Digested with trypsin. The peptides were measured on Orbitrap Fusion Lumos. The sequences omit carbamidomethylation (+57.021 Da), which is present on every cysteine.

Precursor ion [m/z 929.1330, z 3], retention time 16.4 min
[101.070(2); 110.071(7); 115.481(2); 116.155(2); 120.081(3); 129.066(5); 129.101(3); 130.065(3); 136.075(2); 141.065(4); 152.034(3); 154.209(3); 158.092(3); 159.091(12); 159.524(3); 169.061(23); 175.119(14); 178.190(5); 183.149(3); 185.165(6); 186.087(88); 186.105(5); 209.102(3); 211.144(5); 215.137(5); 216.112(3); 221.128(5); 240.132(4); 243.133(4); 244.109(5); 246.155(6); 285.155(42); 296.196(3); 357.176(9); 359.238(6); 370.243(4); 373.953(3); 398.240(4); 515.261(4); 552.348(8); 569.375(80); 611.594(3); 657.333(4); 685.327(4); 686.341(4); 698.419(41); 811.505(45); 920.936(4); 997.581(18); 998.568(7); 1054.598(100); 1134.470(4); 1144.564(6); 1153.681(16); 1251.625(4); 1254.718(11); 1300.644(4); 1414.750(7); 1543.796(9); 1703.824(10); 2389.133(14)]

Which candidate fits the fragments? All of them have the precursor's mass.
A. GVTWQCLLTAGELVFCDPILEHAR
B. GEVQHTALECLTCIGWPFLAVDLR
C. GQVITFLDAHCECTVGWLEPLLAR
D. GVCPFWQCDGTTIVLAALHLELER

Answer: C, GQVITFLDAHCECTVGWLEPLLAR. Match counts for b and y ions: 2 for A, 1 for B, 18 for C and 1 for D.

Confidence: 99%
Fragment matches:
101.070  Q immonium
110.071  H immonium
120.081  F immonium
158.092  a2
159.091  W immonium
169.061  b2-17
175.119  y1
183.149  internal-PL-28
186.087  b2
209.102  internal-AH
211.144  internal-PL
215.137  internal-IT
216.112  internal-GW-28
243.133  internal-LE
244.109  internal-GW
246.155  y2
285.155  b3
359.238  y3
370.243  a4
398.240  b4
552.348  y5-17
569.375  y5
698.419  y6
811.505  y7
920.936  y15^2
997.581  y8
1054.598  y9
1153.681  y10
1254.718  y11
1300.644  y22^2
1414.750  y12
1543.796  y13
1703.824  y14